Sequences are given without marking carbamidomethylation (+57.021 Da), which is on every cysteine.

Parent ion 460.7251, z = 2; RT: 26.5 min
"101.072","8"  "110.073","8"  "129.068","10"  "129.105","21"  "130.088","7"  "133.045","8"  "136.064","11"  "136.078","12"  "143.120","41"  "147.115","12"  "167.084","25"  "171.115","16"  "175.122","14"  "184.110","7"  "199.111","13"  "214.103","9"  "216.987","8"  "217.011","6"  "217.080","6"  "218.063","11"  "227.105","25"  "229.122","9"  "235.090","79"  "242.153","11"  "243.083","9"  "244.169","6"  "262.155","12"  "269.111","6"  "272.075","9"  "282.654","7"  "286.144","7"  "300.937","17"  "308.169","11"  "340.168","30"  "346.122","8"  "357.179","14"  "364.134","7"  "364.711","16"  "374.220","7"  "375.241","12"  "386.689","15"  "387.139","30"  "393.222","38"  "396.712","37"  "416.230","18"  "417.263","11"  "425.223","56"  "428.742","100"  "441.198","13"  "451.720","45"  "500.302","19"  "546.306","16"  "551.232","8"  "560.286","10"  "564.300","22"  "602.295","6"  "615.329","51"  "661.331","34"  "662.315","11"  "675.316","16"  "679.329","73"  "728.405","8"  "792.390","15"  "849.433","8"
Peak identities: a1 (101.072), y1 (175.122), b2-NH3 (243.083), y2 (262.155), y3 (375.241), precursor-H2O++ (451.720), y5 (546.306), y6 (661.331), y7 (792.390)
Proposed peptides:
1) QMDGNLSR | probable, 90%
Elemental formula: C35H61N13O14S | Monoisotopic mass: 919.4182 Da | Intensity explained: 14% | Source protein: tRNA modification GTPase MnmE (mnmE, A0A1D2M074) | Protein positions: 153-160 | Taxon: Brochothrix thermosphacta | Precursor neutral mass: 919.436 Da

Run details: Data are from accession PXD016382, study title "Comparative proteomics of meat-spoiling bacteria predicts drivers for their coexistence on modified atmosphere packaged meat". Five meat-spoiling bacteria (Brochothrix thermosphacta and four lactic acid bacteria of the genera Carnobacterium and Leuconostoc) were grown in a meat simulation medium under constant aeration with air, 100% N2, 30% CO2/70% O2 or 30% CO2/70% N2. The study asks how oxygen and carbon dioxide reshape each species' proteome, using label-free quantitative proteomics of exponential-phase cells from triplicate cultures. Experimental condition: material: bacterial cells; medium: meat simulation medium; time: exponential growth phase. Protein cleavage by trypsin. The fragmentation method was HCD, and the measurements were made on Q Exactive HF-X.